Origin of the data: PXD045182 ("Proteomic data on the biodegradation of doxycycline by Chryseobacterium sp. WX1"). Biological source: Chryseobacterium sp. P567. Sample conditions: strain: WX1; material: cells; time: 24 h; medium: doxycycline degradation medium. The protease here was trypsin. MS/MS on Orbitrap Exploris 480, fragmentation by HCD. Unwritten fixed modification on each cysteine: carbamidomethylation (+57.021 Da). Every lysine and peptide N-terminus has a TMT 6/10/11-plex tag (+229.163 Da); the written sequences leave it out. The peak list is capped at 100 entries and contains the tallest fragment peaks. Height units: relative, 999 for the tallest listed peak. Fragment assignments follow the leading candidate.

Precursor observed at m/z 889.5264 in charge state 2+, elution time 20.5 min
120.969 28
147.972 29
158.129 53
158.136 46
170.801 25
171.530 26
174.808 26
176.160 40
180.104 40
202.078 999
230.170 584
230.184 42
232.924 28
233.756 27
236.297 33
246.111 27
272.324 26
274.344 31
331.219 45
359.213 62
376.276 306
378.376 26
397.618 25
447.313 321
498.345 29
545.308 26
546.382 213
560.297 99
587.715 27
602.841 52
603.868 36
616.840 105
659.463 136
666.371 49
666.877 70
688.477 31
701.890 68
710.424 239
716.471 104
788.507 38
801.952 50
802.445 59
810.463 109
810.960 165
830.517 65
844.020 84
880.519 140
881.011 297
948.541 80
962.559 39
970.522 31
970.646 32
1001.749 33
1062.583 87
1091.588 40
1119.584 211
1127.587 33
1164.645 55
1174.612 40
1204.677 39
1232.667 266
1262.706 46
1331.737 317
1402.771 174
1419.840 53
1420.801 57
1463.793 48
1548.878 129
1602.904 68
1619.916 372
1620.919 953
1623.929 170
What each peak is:
  230.170 cleaved tag
  331.219 a1
  359.213 b1
  376.276 y1
  447.313 y2
  546.382 y3
  560.297 b5++
  616.840 b6++
  659.463 y4
  666.371 b7++
  666.877 b7++ isotope
  688.477 a2
  701.890 b8++
  710.424 y8++
  716.471 b2
  788.507 y5
  830.517 b3
  880.519 precursor-H2O++
  881.011 precursor-NH3++
  948.541 y6
  1062.583 y7
  1091.588 a5
  1119.584 b5
  1204.677 a6
  1232.667 b6
  1331.737 b7
  1402.771 b8
  1419.840 y8
Top hit: EKNCEIVAK
How sure: very high, 99%
Not ruled out: none found
Error: +0.3 ppm; Share of listed intensity explained: 50%; Measured neutral mass: 1777.038 Da; Stretches of unproven order: none